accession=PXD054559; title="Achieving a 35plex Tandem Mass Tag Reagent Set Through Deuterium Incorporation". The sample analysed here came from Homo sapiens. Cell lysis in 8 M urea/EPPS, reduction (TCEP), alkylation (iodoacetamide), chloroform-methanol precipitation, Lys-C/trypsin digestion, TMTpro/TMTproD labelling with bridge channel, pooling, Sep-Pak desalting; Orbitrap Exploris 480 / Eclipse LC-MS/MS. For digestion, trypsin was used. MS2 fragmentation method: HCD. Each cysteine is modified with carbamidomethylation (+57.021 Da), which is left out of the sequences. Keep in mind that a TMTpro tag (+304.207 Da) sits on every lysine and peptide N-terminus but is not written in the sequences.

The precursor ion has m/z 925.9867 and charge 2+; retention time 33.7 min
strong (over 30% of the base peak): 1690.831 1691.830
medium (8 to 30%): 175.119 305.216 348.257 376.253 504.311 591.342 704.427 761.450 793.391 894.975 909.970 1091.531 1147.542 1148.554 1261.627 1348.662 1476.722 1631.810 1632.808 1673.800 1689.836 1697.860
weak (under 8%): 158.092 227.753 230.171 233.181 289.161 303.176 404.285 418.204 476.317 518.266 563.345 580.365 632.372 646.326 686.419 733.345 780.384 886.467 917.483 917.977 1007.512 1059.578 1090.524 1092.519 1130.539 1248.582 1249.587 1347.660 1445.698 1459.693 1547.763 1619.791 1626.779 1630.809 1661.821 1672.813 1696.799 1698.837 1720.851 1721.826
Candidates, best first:
- AQSLGPAEFQGASQR | 99%
PTMs: only the fixed ones
Chemical formula: C73[13C]7H128N22[15N]2O26
Calculated mass: 1849.9607 Da
Mass error: -1.0 ppm
Share of listed intensity explained: 30%
Cleavages seen: 10 of 14
From protein: Serine/threonine-protein kinase PAK 6 (PAK6, Q9NQU5)
Organism: Homo sapiens
Neutral mass: 1849.959 Da
Order not fixed by the main ion series: P6-E8, G11-S13
Fragment assignments: 376.253 = b1+ | 175.119 = y1+ | 793.391 = y7+ | 504.311 = b2+ | 704.427 = b4+ | 1147.542 = y11+ | 305.216 = cleaved tag | 591.342 = b3+ | 761.450 = b5+ | 348.257 = a1+ | 917.977 = prec-NH3++ iso1 | 518.266 = y5+ | 1347.660 = y13+ | 1090.524 = y10+ | 917.483 = prec-NH3++ | 303.176 = y2+ | 158.092 = y1-NH3+ | 686.419 = b4-H2O+ | 646.326 = y6+ | 563.345 = a3+ | 1130.539 = y11-NH3+ | 476.317 = a2+